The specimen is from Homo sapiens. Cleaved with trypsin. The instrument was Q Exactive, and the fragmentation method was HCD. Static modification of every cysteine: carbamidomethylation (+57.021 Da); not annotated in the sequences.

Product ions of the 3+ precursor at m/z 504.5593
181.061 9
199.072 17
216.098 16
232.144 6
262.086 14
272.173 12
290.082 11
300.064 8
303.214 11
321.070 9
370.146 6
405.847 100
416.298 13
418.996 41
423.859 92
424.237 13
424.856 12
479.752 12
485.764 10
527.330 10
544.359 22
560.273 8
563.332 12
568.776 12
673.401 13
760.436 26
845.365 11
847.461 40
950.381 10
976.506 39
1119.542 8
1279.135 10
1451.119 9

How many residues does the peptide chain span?
Number of residues: 12.

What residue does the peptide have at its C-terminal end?
Arginine, i.e. R.

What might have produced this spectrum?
{"TNCCESSEQIKR": "secure, 99%"}

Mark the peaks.
mz,ion
199.07,b2-NH3
216.10,b2
303.21,y2
416.30,y3
424.24,y7(2+)
479.75,y8-H2O(2+)
527.33,y4-NH3
544.36,y4
568.78,y9(2+)
673.40,y5
760.44,y6
847.46,y7
976.51,y8

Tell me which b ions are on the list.
b2.

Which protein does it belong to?
Small subunit processome component 20 homolog (UTP20, O75691), residues 310 to 321.

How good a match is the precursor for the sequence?
The expected m/z is 504.5574, making the error +3.7 ppm.

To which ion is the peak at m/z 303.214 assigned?
Assignment for m/z 303.214: y2, i.e. the last 2 residues (KR), charge 1+.